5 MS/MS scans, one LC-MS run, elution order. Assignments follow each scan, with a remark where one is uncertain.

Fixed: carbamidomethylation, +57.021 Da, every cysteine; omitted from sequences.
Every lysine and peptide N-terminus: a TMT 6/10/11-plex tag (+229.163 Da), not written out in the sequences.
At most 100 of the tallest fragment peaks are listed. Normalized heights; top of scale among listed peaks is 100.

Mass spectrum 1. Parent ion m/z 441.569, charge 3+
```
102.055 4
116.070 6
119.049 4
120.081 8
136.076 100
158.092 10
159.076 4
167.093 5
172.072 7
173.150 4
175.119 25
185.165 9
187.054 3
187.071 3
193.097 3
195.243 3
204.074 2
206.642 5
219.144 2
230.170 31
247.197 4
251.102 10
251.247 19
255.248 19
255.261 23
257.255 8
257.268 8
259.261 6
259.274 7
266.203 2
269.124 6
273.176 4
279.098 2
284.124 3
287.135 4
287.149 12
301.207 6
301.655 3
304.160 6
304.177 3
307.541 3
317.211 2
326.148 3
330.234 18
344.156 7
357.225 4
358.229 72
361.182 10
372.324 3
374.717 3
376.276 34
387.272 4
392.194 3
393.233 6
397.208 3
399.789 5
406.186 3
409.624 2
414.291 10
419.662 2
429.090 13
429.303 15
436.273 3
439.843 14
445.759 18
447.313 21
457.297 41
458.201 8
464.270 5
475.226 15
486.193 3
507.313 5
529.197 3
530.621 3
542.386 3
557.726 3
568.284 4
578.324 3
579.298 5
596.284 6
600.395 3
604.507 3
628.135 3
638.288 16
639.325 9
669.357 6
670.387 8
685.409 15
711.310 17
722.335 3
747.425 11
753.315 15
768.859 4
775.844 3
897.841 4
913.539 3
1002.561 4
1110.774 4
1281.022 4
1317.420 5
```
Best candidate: QVIDYNGER, probability 0.99
Elemental formula: C54[13C]4H92N15[15N]O19
Order not shown by the fragments: none
Annotation: 102.055 = immonium E | 136.076 = immonium Y | 158.092 = y1-NH3 | 159.076 = internal GE-CO | 172.072 = internal NG | 175.119 = y1 | 187.071 = internal GE | 230.170 = whole tag | 251.102 = internal DY-CO | 279.098 = internal DY | 287.135 = y2-NH3 | 304.160 = y2 | 330.234 = a1 | 344.156 = y3-NH3 | 358.229 = b1 | 361.182 = y3 | 429.303 = a2 | 457.297 = b2 | 458.201 = y4-NH3 | 475.226 = y4 | 542.386 = a3 | 638.288 = y5 | 685.409 = b4 | 753.315 = y6

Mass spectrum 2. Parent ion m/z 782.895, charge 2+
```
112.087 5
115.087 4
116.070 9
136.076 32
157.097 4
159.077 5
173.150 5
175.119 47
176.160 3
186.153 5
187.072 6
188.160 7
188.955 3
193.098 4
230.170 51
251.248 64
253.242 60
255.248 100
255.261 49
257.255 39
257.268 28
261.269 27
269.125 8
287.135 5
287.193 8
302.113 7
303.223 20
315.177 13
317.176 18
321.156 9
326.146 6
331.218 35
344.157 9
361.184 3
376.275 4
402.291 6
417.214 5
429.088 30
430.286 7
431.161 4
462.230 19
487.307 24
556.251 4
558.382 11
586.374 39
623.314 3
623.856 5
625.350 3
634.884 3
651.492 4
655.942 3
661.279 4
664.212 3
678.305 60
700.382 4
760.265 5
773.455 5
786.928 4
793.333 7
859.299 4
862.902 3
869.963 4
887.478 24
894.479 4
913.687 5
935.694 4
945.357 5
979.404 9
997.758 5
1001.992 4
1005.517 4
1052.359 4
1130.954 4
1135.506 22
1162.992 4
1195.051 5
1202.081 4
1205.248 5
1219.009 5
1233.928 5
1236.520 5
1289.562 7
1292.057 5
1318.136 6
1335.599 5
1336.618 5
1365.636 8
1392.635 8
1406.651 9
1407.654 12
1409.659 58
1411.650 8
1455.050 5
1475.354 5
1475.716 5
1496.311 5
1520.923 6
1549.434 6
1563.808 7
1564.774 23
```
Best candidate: TVGVWDSETGER, probability 0.99
Elemental formula: C64[13C]4H106N17[15N]O24
Order not shown by the fragments: S7-E8, G10-E11
Annotation: 112.087 = immonium R-NH3 | 175.119 = y1 | 230.170 = whole tag | 287.135 = y2-NH3 | 303.223 = a1 | 331.218 = b1 | 344.157 = y3-NH3 | 361.184 = y3 | 402.291 = a2 | 430.286 = b2 | 462.230 = y4 | 487.307 = b3 | 558.382 = a4 | 586.374 = b4 | 661.279 = y6-NH3 | 678.305 = y6 | 793.333 = y7 | 887.478 = b6 | 979.404 = y8 | 1135.506 = y10 | 1564.774 = precursor

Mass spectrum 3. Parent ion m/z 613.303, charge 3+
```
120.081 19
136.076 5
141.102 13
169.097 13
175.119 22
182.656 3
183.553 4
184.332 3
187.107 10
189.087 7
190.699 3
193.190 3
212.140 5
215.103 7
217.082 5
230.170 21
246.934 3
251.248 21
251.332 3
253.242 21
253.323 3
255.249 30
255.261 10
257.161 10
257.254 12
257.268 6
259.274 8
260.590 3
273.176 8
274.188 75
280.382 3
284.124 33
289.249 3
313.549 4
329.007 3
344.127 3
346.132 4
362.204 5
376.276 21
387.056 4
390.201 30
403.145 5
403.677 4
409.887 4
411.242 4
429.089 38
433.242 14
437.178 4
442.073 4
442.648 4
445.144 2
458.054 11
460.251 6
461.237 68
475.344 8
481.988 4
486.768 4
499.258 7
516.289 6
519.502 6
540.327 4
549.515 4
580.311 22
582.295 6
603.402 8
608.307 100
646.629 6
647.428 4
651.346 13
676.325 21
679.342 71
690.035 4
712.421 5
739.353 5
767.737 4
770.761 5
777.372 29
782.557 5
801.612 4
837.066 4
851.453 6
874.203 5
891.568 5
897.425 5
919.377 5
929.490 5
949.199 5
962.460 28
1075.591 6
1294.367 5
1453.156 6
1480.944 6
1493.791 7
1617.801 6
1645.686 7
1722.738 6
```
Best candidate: CAFAPADVTSEADVR, probability 0.99
Elemental formula: C75[13C]4H125N20[15N]O27S
Order not shown by the fragments: P5-D7, S10-E11, A12-D13
Annotation: 120.081 = immonium F | 141.102 = internal AP-CO | 169.097 = internal AP | 175.119 = y1 | 187.107 = internal DV-CO | 189.087 = internal TS | 215.103 = internal DV | 217.082 = internal SE | 230.170 = whole tag | 257.161 = y2-NH3 | 274.188 = y2 | 284.124 = internal PAD | 362.204 = a1 | 390.201 = b1 | 403.145 = internal SEAD | 433.242 = a2 | 460.251 = y4 | 461.237 = b2 | 580.311 = a3 | 608.307 = b3 | 651.346 = a4 | 676.325 = y6 | 679.342 = b4 | 777.372 = y7 | 962.460 = b7

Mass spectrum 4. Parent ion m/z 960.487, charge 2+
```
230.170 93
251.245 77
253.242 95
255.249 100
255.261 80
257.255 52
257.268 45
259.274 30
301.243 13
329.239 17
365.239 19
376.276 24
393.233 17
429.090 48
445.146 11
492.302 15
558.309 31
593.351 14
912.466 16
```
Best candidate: YVTGFDSVDDESK, probability 0.85
Elemental formula: C79[13C]8H132N16[15N]2O30
Order not shown by the fragments: G4-D6, S7-S12
Annotation: 230.170 = whole tag | 365.239 = a1 | 376.276 = y1 | 393.233 = b1 | 492.302 = b2 | 593.351 = b3 | 912.466 = b6

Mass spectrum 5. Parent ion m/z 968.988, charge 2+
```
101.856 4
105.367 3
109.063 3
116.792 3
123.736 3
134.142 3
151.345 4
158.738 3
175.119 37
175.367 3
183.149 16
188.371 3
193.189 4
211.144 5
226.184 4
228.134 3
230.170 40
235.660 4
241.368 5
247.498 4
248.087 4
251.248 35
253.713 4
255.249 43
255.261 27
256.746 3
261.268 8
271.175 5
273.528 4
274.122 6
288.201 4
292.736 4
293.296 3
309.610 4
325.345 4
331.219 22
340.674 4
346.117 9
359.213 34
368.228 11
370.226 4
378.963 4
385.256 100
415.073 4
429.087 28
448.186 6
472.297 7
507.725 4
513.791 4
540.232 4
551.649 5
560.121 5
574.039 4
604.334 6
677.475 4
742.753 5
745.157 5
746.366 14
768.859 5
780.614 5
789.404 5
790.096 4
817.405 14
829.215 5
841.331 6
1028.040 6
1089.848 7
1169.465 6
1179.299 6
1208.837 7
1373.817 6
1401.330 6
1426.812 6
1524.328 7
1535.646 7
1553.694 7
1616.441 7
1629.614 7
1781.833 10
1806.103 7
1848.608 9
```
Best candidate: EICNAYTELNDPIR, probability 0.80
Annotation: 175.119 = y1 | 230.170 = whole tag | 271.175 = y2-NH3 | 288.201 = y2 | 331.219 = a1 | 346.117 = internal CNA | 359.213 = b1 | 368.228 = y3-NH3 | 385.256 = y3 | 472.297 = b2 | 604.334 = a3 | 746.366 = b4 | 817.405 = b5

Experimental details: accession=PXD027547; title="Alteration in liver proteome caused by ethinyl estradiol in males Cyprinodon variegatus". The biological source of the sample is Cyprinodon variegatus. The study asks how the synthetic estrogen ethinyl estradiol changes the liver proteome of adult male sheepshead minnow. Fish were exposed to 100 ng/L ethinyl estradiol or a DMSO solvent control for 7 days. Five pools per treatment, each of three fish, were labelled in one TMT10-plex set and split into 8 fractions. Sample conditions: run type: fraction series; material: liver; sex: male; TMT mix: 5 ethinyl estradiol 100 ng/L pools and 5 solvent control (DMSO) pools; time: 7 days exposure. Proteolysis: trypsin. The instrument was LTQ Orbitrap Elite.